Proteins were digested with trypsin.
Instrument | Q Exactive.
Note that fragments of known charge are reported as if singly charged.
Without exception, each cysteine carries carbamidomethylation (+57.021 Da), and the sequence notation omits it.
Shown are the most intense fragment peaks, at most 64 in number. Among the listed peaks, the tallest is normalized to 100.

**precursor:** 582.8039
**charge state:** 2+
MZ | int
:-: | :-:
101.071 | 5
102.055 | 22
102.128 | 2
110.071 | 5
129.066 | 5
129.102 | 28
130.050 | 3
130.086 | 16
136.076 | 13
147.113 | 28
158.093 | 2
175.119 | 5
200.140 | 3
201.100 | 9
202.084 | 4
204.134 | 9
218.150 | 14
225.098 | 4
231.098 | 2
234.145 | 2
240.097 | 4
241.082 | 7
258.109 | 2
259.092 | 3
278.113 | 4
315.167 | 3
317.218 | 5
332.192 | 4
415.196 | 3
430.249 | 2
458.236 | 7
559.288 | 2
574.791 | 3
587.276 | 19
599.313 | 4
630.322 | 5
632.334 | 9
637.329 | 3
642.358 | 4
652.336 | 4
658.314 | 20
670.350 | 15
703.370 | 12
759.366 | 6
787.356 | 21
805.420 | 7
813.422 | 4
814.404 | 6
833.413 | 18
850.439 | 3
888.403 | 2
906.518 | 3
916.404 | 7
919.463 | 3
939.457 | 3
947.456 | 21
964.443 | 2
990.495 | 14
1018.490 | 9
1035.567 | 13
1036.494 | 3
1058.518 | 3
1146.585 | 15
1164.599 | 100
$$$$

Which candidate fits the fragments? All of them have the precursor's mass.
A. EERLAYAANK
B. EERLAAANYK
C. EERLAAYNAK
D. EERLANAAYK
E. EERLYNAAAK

Candidate C. In terms of matched b and y ions, the counts are 10 for A, 9 for B, 13 for C, 8 for D and 9 for E.

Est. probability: 99%
Labelled peaks:
102.06  a1
129.10  y1-H2O
130.09  y1-NH3
136.08  immonium Y
147.11  y1
200.14  y2-H2O
218.15  y2
231.10  a2
241.08  b2-H2O
259.09  b2
315.17  y3-NH3
332.19  y3
415.20  b3
599.31  b5
637.33  y6
642.36  a6
652.34  b6-H2O
670.35  b6
805.42  a7
833.41  b7
906.52  y8
919.46  a8
947.46  b8
990.50  a9
1018.49  b9
1035.57  y9
1164.60  precursor